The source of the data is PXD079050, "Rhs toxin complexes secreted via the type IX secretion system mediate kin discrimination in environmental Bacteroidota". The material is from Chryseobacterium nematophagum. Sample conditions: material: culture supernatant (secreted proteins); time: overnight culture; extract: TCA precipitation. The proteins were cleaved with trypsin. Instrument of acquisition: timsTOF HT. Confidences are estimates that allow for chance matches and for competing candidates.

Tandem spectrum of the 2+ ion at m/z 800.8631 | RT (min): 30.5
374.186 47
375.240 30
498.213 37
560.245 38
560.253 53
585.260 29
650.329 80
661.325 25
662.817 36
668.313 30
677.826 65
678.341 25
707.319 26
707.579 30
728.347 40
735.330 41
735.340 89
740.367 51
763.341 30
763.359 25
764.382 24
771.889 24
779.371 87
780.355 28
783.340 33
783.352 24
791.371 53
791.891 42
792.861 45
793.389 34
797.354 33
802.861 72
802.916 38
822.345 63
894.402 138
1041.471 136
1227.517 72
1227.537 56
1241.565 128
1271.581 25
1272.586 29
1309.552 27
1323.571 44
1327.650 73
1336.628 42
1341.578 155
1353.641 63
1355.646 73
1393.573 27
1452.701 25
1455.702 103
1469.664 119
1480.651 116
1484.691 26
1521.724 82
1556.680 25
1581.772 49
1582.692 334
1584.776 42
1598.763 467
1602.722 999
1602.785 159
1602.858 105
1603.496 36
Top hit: MKNGEFDEGSMSLR, firm
Modifications: none | Calculated monoisotopic mass: 1599.7021 Da | Intensity explained: 22% | Backbone bonds with an ion: 8 of 13 | Taxon: Chryseobacterium nematophagum | Precursor neutral mass: 1599.712 Da
Ion assignments:
374.186 47 b3
375.240 30 y3
498.213 37 unknown
560.245 38 unknown
560.253 53 b5
585.260 29 unknown
650.329 80 y6
661.325 25 unknown
662.817 36 unknown
668.313 30 unknown
677.826 65 unknown
678.341 25 unknown
707.319 26 b6
707.579 30 unknown
728.347 40 unknown
735.330 41 unknown
735.340 89 y13^2
740.367 51 unknown
763.341 30 unknown
763.359 25 unknown
764.382 24 unknown
771.889 24 unknown
779.371 87 y7
780.355 28 unknown
783.340 33 unknown
783.352 24 unknown
791.371 53 unknown
791.891 42 unknown
792.861 45 unknown
793.389 34 unknown
797.354 33 unknown
802.861 72 unknown
802.916 38 unknown
822.345 63 b7
894.402 138 y8
1041.471 136 y9
1227.517 72 unknown
1227.537 56 y11
1241.565 128 unknown
1271.581 25 unknown
1272.586 29 unknown
1309.552 27 unknown
1323.571 44 y12-18
1327.650 73 unknown
1336.628 42 unknown
1341.578 155 y12
1353.641 63 unknown
1355.646 73 unknown
1393.573 27 unknown
1452.701 25 unknown
1455.702 103 unknown
1469.664 119 y13
1480.651 116 unknown
1484.691 26 unknown
1521.724 82 unknown
1556.680 25 unknown
1581.772 49 unknown
1582.692 334 unknown
1584.776 42 unknown
1598.763 467 unknown
1602.722 999 unknown
1602.785 159 unknown
1602.858 105 unknown
1603.496 36 unknown